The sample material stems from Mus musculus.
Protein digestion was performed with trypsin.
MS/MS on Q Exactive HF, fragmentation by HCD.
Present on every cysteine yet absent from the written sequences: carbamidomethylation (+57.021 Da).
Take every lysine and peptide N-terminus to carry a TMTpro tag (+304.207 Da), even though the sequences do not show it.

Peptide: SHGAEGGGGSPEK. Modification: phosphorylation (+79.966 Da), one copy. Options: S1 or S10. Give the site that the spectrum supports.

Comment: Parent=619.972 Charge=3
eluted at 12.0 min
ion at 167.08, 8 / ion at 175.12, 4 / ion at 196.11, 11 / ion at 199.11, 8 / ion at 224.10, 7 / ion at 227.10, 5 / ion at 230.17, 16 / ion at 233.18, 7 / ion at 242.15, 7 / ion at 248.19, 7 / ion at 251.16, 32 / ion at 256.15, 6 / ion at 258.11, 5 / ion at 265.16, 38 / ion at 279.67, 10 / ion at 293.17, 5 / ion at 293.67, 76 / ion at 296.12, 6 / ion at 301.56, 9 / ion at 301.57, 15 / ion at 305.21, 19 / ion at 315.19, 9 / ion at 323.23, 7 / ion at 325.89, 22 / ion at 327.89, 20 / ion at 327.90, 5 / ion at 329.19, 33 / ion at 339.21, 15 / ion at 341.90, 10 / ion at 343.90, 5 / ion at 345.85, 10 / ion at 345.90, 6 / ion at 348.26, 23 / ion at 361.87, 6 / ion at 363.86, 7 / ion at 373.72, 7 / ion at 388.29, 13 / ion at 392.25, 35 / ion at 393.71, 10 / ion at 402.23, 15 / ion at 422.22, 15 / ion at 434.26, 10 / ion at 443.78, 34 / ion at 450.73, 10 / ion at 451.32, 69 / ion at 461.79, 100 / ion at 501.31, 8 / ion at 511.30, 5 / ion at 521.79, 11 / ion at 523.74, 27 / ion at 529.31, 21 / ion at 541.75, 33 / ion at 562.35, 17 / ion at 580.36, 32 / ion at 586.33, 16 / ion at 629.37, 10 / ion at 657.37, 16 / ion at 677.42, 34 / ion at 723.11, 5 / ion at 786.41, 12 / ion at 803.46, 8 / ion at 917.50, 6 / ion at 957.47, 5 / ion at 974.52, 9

S10 bears the modification, and the peptide is SHGAEGGGGS(+79.97)PEK. Checked against b2++ at 265.16, b3++ at 293.67 and b1+ at 392.25: S10 fits, no fit for S1.

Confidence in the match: almost certain, 99%
Peaks accounted for:
ion	m/z
internal PE-CO	199.11
internal PE	227.10
b2-H2O++	256.15
internal GAE	258.11
b2++	265.16
b3++	293.67
cleaved tag	305.21
b4++	329.19
y3++	339.21
y4-H3PO4++	373.72
b1+	392.25
b5++	393.71
y5-H3PO4++	402.23
b6++	422.22
b7++	450.73
y1+	451.32
a2+	501.31
b2-H2O+	511.30
b2+	529.31
y2-H2O+	562.35
y2+	580.36
b3+	586.33
a4+	629.37
b4+	657.37
y3+	677.42
b5+	786.41
y5-H3PO4+	803.46
y7-H3PO4+	917.50
b8+	957.47
y8-H3PO4+	974.52